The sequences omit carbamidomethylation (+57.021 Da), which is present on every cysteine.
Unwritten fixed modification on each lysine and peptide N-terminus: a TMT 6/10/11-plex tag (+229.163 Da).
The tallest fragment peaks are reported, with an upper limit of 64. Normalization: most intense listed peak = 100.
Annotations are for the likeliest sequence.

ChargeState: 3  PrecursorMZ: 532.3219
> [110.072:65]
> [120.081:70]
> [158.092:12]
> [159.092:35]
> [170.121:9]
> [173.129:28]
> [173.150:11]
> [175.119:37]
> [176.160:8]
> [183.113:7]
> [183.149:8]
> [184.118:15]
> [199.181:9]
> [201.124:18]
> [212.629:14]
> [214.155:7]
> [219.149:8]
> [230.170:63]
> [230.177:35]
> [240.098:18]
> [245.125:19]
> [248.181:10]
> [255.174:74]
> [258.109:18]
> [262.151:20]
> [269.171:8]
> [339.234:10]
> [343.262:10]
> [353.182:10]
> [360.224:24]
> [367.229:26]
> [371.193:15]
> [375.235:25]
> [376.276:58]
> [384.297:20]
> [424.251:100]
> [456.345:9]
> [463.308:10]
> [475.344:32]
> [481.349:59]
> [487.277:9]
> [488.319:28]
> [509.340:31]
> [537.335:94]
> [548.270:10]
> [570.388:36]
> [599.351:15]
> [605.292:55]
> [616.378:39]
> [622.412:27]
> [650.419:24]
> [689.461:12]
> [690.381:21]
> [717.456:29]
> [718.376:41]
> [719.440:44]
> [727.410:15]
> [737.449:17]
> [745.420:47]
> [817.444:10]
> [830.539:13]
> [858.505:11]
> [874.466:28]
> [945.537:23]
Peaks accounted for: {"b2": 424.251, "b3": 537.335, "immonium H": 110.072, "cleaved tag": 230.170, "y6": 745.420, "b5-H2O": 719.440, "y5": 616.378, "y1": 175.119, "a3": 509.340, "int(LS-CO)": 173.129, "y4": 488.319, "b1": 367.229, "y3": 375.235, "b4": 650.419, "b5-H2O²⁺": 360.224, "y8": 945.537, "y2": 262.151, "y2-NH3": 245.125, "int(LS)": 201.124, "int(EQ)": 258.109, "int(EQ-H2O)": 240.098, "b5": 737.449, "b1²⁺": 184.118, "y5-NH3": 599.351, "y6-H2O": 727.410, "int(IEQ)": 371.193, "b2²⁺": 212.629, "y1-NH3": 158.092, "y7": 858.505, "int(IEQ-H2O)": 353.182, "a1": 339.234, "b3²⁺": 269.171, "int(LS-H2O)": 183.113}
Peptide candidates:
  HGILSIEQLISR - 99%
PTMs: only the fixed ones | Formula: C68[13C]4H124N19[15N]O20 | Calculated monoisotopic mass: 1593.9405 Da | Share of listed intensity explained: 55% | Bonds covered: 11 of 11 | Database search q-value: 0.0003 | Species: Homo sapiens | Observed mass: 1593.944 Da

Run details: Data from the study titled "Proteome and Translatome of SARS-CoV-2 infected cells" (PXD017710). The analysed material came from Homo sapiens. Experimental condition: run type: fraction series; material: cells; fraction: 8. Proteins were subjected to digestion with trypsin. Instrument used: Q Exactive HF. Fragmentation used: HCD.